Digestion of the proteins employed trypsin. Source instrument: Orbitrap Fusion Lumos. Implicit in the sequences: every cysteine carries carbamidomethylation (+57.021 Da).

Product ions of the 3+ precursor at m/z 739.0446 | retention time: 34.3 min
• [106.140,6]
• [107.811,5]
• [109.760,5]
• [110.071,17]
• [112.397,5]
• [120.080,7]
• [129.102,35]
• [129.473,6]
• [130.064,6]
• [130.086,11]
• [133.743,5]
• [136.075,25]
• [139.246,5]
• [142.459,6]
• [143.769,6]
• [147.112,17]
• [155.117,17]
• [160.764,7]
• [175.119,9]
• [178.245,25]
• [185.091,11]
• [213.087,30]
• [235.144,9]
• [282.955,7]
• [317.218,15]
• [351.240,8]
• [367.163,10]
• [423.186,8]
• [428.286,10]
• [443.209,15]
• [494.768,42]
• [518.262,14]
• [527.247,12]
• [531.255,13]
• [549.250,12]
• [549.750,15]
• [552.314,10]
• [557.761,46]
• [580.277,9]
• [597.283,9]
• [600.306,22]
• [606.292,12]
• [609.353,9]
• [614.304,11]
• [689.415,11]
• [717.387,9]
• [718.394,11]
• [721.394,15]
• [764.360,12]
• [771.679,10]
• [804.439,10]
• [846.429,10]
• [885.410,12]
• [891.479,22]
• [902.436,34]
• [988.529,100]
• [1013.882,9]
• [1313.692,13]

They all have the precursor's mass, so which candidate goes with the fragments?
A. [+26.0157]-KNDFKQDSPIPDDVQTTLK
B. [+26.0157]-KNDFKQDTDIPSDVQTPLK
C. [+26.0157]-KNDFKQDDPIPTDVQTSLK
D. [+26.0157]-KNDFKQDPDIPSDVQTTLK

Which one? D, [+26.0157]-KNDFKQDPDIPSDVQTTLK. Looking at matched b and y ions, we get 8 for A, 5 for B, 10 for C and 12 for D.

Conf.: 0.90
Identified fragments: {"y1": 147.11, "y6": 689.42, "y7": 804.44, "y8": 891.48, "y9": 988.53, "y9++": 494.77, "y12": 1313.69, "b1": 155.12, "b4": 531.26, "b7": 902.44, "b9++": 557.76, "b10++": 614.30, "y1-H2O": 129.10, "y1-NH3": 130.09, "y11-NH3++": 600.31, "b3-NH3": 367.16, "b7-NH3": 885.41, "b7-NH3++": 443.21, "b9-NH3++": 549.25, "internal PS": 185.09, "internal DP": 213.09, "internal PSDVQ": 527.25, "immonium F": 120.08, "b9-NH3++ M+1": 549.75}